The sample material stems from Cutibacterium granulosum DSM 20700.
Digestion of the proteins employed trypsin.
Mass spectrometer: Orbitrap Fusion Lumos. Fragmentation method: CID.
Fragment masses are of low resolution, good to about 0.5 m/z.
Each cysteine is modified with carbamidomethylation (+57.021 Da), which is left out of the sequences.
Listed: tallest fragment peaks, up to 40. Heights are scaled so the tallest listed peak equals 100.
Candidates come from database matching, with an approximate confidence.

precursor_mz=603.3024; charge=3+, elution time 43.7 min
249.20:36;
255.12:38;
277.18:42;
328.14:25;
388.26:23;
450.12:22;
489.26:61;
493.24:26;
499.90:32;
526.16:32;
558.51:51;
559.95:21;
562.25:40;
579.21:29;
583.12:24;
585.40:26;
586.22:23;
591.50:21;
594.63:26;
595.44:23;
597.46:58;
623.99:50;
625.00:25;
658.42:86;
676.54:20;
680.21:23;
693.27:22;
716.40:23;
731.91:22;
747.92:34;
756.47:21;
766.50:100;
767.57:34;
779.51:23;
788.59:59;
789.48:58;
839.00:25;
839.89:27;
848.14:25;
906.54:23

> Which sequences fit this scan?
1) MTLM(ox)AEGRPIIEMGSR, 0.98

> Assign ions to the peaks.
450.12 y4, 579.21 y5, 558.51 y10++, 658.42 y12++, 731.91 y13++, 788.59 y14++, 526.16 y14+++, 839.00 y15++, 559.95 y15+++, 493.24 b4, 693.27 b6, 906.54 b8, 680.21 b12++, 779.51 y14-H2O++, 328.14 b3-H2O, 597.46 prec-H2O+++

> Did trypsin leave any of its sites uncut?
Count: 0.